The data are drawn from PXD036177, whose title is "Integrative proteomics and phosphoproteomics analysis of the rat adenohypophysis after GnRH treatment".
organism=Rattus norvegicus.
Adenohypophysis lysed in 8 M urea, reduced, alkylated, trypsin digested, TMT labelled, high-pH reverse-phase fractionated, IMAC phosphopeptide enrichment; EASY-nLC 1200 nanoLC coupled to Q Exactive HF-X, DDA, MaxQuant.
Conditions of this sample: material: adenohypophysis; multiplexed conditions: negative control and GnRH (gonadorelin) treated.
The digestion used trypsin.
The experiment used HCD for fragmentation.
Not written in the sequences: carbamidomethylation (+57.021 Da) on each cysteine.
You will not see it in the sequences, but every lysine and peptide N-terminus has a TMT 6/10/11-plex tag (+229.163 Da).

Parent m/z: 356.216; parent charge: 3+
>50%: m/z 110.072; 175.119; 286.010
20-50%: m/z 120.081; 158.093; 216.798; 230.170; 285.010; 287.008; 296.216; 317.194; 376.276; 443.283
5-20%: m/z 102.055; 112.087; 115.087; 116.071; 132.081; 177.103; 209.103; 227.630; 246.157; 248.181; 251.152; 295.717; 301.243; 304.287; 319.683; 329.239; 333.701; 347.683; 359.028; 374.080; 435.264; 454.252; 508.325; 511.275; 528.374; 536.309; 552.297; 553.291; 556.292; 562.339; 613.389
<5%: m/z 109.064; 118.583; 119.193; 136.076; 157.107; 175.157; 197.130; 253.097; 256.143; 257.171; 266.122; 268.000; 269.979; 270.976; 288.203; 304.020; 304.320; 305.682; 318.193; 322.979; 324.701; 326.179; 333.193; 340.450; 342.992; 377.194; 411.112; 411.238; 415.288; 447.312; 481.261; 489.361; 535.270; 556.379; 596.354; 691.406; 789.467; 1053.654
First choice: VNLGHAAR
Chance of being right: 99%
Could also be: none in contention
Modifications: only the fixed ones
Bond coverage: 7 of 7
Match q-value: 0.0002
Neutral mass: 1065.626 Da
Stretches of unproven order: none
Fragment assignments: {"H immonium": 110.072, "R-NH3 immonium": 112.087, "y1-H2O": 157.107, "y1-NH3": 158.093, "y1": 175.119, "y4^2+": 227.630, "intact tag": 230.170, "y2": 246.157, "y5^2+": 256.143, "a1": 301.243, "y3": 317.194, "b1": 329.239, "a2": 415.288, "b2": 443.283, "y4": 454.252, "y5": 511.275, "a3": 528.374, "b4": 613.389}